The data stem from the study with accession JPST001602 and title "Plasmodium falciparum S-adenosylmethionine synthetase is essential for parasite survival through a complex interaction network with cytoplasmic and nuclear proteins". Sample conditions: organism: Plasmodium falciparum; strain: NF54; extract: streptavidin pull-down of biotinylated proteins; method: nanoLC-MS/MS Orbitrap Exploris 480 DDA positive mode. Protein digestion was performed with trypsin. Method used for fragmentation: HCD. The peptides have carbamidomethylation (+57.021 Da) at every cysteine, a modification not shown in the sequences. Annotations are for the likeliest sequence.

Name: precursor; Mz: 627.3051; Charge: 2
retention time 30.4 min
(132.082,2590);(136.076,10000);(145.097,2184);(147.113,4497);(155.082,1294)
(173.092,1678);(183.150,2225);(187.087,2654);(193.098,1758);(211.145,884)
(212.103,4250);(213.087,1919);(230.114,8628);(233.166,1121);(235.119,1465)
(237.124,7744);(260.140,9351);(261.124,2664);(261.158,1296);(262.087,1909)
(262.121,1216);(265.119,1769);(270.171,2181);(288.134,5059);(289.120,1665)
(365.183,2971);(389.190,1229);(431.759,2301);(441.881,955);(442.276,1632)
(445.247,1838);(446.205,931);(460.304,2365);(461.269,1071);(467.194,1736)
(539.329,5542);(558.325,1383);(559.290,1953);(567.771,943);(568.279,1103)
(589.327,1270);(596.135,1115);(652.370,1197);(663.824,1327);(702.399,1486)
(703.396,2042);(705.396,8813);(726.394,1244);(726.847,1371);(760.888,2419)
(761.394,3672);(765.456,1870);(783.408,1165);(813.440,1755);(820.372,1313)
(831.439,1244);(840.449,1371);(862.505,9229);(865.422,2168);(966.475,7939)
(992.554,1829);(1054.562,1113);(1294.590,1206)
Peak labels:
ion	m/z
y1 +K	147.113
y4 +SNI	461.269
y6 +PF	705.396
y7 +C	865.422
y8 +T	966.475
b2 +TW	288.134
y9-H2O++	567.771
a2	260.140
int(PFSN)	446.205
int(PFSNI)	559.290
First choice: TWTCPFSNIK (confidence 99%)
Formula: C57H84N14O16S | Explained intensity: 25% | Cleavages seen: 5 of 9 | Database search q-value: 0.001 | Neutral mass: 1252.596 Da
Looks chimeric with: ATGYPLAYISAK, charge 2, m/z 627.84; its peaks: b2 173.092, b3 230.114, y6 652.370, y7 765.456, y8 862.505